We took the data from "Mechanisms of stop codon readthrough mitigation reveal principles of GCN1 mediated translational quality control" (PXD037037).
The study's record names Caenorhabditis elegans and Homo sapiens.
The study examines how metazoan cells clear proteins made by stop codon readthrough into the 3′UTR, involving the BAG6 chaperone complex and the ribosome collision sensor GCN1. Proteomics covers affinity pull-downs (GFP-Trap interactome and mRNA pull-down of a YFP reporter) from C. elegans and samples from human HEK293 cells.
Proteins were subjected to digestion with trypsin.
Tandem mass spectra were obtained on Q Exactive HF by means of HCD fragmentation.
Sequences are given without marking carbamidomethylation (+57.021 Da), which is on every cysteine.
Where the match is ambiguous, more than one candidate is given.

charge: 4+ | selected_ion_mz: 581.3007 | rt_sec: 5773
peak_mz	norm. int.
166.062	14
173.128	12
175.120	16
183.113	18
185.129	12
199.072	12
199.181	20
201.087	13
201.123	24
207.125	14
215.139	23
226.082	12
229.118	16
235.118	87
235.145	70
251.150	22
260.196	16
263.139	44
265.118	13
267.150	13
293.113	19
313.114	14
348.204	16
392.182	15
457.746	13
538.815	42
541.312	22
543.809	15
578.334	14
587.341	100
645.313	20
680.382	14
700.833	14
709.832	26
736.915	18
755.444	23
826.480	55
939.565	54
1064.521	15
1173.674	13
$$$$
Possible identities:
#1 VYESNQEAIDPHLATISGHLK (99%)
Calculated mass: 2321.1652 Da
Explained intensity: 78%
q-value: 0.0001
Annotated peaks: int(IS-CO) at 173.13, int(IS-H2O) at 183.11, int(AI) at 185.13, int(EA) at 201.09, int(IS) at 201.12, int(PH-CO) at 207.13, int(TI) at 215.14, int(ID) at 229.12, int(PH) at 235.12, a2 at 235.15, int(HL) at 251.15, y2 at 260.20, b2 at 263.14, int(YE-CO) at 265.12, int(YE) at 293.11, int(PHL) at 348.20, b3 at 392.18, y10²⁺ at 538.82, y5 at 541.31, y11-H2O²⁺ at 578.33, y11²⁺ at 587.34, y14²⁺ at 736.92, y7 at 755.44, y8 at 826.48, y9 at 939.57, y11 at 1173.67